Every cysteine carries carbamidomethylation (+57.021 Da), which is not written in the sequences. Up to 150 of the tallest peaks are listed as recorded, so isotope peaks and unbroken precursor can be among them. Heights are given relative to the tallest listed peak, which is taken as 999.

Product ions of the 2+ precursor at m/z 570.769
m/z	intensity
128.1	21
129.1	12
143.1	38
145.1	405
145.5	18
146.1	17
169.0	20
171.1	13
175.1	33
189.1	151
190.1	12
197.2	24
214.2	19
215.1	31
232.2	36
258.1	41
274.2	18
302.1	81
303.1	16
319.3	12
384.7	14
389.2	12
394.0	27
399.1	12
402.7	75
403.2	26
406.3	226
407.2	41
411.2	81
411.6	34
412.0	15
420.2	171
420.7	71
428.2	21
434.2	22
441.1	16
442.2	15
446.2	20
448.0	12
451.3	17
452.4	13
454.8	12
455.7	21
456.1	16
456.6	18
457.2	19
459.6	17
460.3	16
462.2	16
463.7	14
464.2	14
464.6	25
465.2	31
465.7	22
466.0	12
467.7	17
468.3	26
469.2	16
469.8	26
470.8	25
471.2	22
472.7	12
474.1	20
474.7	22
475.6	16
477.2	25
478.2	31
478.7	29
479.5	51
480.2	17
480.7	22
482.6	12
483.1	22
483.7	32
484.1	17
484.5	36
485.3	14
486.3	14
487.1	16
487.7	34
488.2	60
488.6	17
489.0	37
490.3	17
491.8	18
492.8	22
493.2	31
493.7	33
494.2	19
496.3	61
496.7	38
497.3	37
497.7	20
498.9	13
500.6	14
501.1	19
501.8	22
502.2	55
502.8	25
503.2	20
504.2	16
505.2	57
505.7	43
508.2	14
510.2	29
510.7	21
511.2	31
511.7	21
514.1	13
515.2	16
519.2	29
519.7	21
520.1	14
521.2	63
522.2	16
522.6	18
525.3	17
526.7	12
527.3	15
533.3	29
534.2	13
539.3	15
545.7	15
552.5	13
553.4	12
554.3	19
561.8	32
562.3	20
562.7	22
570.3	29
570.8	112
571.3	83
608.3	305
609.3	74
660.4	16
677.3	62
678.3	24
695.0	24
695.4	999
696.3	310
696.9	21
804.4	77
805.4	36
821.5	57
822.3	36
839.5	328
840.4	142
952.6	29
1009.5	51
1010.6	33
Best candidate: M[Oxidation]GIKSSDSSGR
ID confidence: 99%
PTMs: oxidation on M1 | Elemental formula: C43H77N15O19S | Calculated monoisotopic mass: 1139.5241 Da | Bond coverage: 6 of 10 | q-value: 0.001 | Protein: Ocp3 (OCP3, B0F9V8) | Position in protein: 426-436 | Measured neutral mass: 1139.523 Da | Order not fixed by the main ion series: M1-K4
Assignments:
175.1 y1
232.2 y2
302.1 y3-NH3
406.3 y4
407.2 y4 isotope
446.2 b4
521.2 y5
522.2 y5 isotope
533.3 b5
534.2 b5 isotope
608.3 y6
609.3 y6 isotope
677.3 y7-H2O
695.4 y7
696.3 y7 isotope
804.4 b8-H2O

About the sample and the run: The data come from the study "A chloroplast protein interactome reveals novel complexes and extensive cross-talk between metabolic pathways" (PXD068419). Organism of origin: Chlamydomonas reinhardtii. Cryo-ground cells, digitonin solubilization, anti-FLAG magnetic bead pull-down with 3xFLAG peptide elution, short SDS-PAGE, in-gel trypsin digestion; nanoLC C18 30-min gradient, Orbitrap Fusion Lumos DDA positive mode, HCD ion-trap MS2. Recorded for this sample: material: cells; genotype: expressing Venus-3xFLAG-tagged chloroplast protein; treatment: anti-FLAG affinity purification; medium: TP medium, air bubbling, 150 umol photons m-2 s-1 light; extract: FLAG pull-down eluate, in-gel tryptic digest. The peptides result from digestion with trypsin. Instrument: Orbitrap Fusion Lumos. Fragment tolerance: 0.5 m/z.